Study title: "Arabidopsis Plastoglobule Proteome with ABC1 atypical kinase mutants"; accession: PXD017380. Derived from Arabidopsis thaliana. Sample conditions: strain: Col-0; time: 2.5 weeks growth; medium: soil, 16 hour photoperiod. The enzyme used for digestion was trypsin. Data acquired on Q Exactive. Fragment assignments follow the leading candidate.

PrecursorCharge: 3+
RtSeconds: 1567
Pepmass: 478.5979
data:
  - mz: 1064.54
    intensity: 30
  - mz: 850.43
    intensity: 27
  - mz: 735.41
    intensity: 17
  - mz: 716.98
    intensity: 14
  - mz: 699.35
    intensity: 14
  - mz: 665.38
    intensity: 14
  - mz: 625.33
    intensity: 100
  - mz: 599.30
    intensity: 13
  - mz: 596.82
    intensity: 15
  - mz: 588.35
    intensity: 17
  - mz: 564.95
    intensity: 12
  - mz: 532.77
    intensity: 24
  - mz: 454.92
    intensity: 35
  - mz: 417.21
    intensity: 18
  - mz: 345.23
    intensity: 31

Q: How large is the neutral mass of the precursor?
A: The expression (m/z − 1.00728) × 3 evaluates to 1432.772 Da.

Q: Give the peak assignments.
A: y3+ (345.23), y5+ (588.35), y6+ (735.41), y7+ (850.43), y9+ (1064.54), y9++ (532.77), y10++ (596.82), y11++ (625.33), y12+++ (454.92), y7-NH3++ (417.21)

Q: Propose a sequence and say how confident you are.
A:
  ALGKDVDFDKVAR (99%)